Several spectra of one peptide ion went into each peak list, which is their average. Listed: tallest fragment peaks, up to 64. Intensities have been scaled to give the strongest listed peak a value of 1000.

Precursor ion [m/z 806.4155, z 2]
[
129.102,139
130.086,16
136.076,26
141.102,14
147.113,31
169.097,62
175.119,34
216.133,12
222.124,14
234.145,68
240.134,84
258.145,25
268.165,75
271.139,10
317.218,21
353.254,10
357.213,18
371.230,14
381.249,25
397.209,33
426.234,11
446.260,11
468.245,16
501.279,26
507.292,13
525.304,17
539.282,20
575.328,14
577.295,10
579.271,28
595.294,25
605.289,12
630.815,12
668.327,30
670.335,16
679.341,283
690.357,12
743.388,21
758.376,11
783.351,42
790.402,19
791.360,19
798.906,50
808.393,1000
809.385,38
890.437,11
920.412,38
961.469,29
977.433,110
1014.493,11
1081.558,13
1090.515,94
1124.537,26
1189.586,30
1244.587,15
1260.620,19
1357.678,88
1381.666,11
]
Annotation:
- y(1), 175.119
- b(2), 169.097
- b(3), 268.165
- b(4), 381.249
- b(6), 575.328
- b(7), 690.357
- b(9), 890.437
- b(10), 961.469
- b(11), 1124.537
- y(10)-NH3++, 579.271
- a(2), 141.102
- a(4), 353.254
- immonium Y, 136.076
Suggested sequence: PAVLGHDEAAYAKNR, probability 90%
PTMs: none
Explained intensity: 12%

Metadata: The origin of the sample is Escherichia coli. Fragmentation | HCD.